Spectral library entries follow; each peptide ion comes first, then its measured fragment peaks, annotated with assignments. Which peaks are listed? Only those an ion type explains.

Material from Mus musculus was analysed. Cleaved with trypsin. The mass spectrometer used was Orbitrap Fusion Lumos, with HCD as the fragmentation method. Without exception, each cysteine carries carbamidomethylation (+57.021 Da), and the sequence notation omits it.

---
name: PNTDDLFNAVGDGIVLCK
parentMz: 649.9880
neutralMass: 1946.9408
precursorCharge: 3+
mz: [120.080,129.101,147.112,262.118,307.143,313.149,420.227,428.177,519.296,525.198,543.204,656.290,689.403,803.369,804.422,861.451,900.378,917.405,960.518,971.409,988.434]
intensity: [0.42,0.15,0.14,0.17,0.36,0.12,0.30,0.16,0.31,0.11,0.20,0.34,0.22,0.38,0.31,1.00,0.14,0.17,0.16,0.13,0.16]
assignment: ["Imm-F","y1-H2O","y1","FN internal","y2","b3","y3","b4","y4","b5-H2O","b5","b6","y6","b7","y7","y8","b8-NH3","b8","y9","b9-NH3","b9"]
Estimated confidence: 0.99

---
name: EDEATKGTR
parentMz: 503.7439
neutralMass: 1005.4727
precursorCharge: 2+
mz: [175.118,201.088,217.081,227.065,230.148,245.076,276.163,281.669,317.187,333.188,356.109,372.703,374.119,381.709,427.146,439.223,461.283,494.738,528.197,562.331,633.369,762.411,877.445]
intensity: [0.12,0.06,0.09,0.21,0.07,0.18,0.05,0.08,0.15,0.50,0.25,0.30,0.08,0.27,0.08,0.21,0.38,1.00,0.06,0.57,0.36,0.20,0.07]
assignment: ["y1","EA internal","a2","b2-H2O","TK internal","b2","y2","y5++","y6++","y3","b3-H2O","y7-H2O++","b3","y7++","b4-H2O","y8++","y4","precursor-H2O++","b5-H2O","y5","y6","y7","y8"]
Estimated confidence: 0.99